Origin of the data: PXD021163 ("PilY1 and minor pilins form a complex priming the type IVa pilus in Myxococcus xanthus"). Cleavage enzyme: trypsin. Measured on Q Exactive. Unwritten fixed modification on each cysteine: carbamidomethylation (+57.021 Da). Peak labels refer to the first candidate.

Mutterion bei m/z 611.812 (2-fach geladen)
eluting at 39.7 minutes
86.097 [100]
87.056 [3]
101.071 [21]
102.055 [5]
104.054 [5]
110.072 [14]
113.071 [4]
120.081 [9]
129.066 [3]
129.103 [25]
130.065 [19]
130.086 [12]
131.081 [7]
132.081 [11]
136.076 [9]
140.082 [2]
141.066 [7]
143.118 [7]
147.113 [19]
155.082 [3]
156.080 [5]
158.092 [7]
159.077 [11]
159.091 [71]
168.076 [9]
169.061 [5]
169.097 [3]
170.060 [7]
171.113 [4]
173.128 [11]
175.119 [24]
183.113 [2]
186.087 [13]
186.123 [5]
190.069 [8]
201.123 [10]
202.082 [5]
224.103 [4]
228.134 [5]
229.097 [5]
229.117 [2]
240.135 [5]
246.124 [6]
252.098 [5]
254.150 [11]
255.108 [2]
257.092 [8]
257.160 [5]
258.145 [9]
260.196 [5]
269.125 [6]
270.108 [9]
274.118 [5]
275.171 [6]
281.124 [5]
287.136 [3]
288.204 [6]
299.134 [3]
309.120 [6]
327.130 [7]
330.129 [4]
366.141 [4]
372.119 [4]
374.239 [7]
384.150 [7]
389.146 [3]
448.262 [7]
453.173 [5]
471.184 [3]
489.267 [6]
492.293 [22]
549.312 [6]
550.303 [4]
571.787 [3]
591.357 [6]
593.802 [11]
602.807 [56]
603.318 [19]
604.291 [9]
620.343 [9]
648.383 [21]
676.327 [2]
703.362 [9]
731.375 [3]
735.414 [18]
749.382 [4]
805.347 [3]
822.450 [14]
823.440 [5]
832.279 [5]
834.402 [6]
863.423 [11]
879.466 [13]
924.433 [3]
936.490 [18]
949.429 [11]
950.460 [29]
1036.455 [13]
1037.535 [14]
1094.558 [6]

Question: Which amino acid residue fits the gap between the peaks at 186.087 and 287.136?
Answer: The gap amounts to 101.049; the matching residue is threonine (T) at residue mass 101.048.

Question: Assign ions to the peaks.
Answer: 175.12 [y1 +R], 288.20 [y2 +L], 492.29 [y4 +GF], 591.36 [y5 +V], 648.38 [y6 +G], 735.41 [y7 +S], 822.45 [y8 +S], 879.47 [y9 +G], 936.49 [y10 +G], 1037.54 [y11 +T], 1094.56 [y12 +G], 186.09 [b2 +QG], 287.14 [b3 +T], 168.08 [b2-H2O], 169.06 [b2-NH3], 269.13 [b3-H2O], 270.11 [b3-NH3], 327.13 [b4-NH3], 384.15 [b5-NH3], 471.18 [b6-NH3], 101.07 [a1], 158.09 [a2], 602.81 [p-H2O 2+], 131.08 [internal GT-CO], 141.07 [internal GT-H2O], 159.08 [internal GT], 202.08 [internal GGS], 86.10 [immonium L/I], 120.08 [immonium F]

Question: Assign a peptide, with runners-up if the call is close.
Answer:
  QGTGGSSGVGFLR (99%)

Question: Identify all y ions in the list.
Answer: y1, y2, y4, y5, y6, y7, y8, y9, y10, y11 and y12.

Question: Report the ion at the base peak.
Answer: The ion at m/z 86.097 is immonium L/I, corresponding to the immonium ion of leucine or isoleucine.